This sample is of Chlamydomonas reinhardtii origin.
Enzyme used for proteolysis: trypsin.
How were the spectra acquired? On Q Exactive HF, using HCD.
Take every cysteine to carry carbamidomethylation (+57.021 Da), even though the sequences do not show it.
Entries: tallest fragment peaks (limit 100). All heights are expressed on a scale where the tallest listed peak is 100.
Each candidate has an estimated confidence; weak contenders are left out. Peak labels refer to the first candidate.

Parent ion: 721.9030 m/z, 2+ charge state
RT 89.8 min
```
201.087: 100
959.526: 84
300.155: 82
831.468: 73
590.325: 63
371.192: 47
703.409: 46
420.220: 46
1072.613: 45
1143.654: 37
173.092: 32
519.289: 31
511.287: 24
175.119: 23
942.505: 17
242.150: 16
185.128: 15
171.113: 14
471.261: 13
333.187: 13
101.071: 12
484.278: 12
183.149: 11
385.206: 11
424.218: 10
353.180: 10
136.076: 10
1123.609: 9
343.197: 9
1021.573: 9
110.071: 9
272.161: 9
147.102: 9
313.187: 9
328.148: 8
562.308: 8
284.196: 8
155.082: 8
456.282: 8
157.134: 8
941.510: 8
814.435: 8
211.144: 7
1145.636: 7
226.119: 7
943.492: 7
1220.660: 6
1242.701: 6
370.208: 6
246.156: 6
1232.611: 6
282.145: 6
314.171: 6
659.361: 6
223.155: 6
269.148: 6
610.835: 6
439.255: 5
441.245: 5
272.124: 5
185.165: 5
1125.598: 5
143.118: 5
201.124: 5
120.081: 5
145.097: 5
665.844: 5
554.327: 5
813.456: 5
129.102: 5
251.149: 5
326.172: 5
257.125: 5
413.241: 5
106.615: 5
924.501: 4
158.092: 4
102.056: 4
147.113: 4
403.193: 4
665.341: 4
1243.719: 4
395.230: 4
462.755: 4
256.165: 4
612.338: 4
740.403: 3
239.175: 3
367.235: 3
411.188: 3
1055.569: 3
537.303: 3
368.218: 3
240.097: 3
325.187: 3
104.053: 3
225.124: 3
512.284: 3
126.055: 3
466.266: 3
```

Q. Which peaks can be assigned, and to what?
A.
- 201.087: b2
- 959.526: y9
- 300.155: b3
- 831.468: y8
- 590.325: y6
- 371.192: b4
- 703.409: y7
- 420.220: y4
- 1072.613: y10
- 1143.654: y11
- 173.092: a2
- 519.289: y5
- 175.119: y1
- 942.505: y9-NH3
- 242.150: internal-LQ
- 185.128: internal-AL
- 171.113: internal-VA
- 471.261: y9-H2O++
- 333.187: y3
- 101.071: imm(Q)
- 484.278: b5
- 353.180: b4-H2O
- 343.197: a4
- 272.161: a3
- 313.187: internal-ALQ
- 284.196: internal-VAL
- 456.282: a5
- 157.134: internal-AL-CO
- 941.510: y9-H2O
- 814.435: y8-NH3
- 370.208: internal-LQQ
- 246.156: y2
- 282.145: b3-H2O
- 441.245: internal-ALQQ
- 143.118: internal-VA-CO
- 813.456: y8-H2O
- 257.125: internal-QQ
- 413.241: internal-EVAL
- 158.092: y1-NH3
- 102.056: imm(E)
- 403.193: y4-NH3
- 612.338: b6
- 466.266: b5-H2O

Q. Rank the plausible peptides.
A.
  AEVALQQLAVSSAR, very strong